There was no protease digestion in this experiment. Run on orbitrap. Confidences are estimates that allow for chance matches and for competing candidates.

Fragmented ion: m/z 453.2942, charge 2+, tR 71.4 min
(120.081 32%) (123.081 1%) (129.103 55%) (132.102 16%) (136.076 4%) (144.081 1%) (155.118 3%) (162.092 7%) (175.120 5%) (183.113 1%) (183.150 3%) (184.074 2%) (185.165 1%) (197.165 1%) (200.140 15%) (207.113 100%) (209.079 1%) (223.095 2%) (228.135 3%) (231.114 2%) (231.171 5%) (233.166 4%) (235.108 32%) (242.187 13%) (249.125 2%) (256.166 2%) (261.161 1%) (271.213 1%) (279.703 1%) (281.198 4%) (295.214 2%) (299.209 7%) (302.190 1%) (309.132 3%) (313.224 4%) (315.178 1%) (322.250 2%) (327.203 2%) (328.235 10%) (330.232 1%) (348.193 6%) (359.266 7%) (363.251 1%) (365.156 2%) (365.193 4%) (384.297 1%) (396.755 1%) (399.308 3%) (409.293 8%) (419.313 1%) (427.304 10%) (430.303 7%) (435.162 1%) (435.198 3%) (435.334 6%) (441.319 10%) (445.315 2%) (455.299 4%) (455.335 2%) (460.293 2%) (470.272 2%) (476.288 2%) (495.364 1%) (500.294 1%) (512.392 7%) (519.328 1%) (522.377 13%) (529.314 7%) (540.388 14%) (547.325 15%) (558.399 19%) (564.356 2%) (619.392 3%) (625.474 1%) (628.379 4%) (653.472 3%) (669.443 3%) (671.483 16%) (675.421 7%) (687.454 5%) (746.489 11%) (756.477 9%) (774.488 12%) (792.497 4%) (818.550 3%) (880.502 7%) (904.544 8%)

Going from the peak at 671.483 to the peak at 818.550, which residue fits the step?
Spacing 147.067 -> phenylalanine (F), residue mass 147.068.

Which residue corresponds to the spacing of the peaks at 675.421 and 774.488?
Peak-to-peak difference 99.067; matches valine (V), residue mass 99.068.

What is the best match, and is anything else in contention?
SFLKAKVI (99%)

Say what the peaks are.
120.081 → imm F
132.102 → y1
200.140 → KA internal
207.113 → a2
231.171 → y2
233.166 → FL-28 internal
235.108 → b2
242.187 → LK internal
261.161 → FL internal
279.703 → y5(2+)
299.209 → AKV internal
313.224 → LKA internal
328.235 → KAK internal
348.193 → b3
359.266 → y3
427.304 → KAKV internal
430.303 → y4
441.319 → LKAK internal
460.293 → FLKA internal
476.288 → b4
519.328 → a5
529.314 → b5-18
547.325 → b5
558.399 → y5
671.483 → y6
675.421 → b6
746.489 → a7
756.477 → b7-18
774.488 → b7
818.550 → y7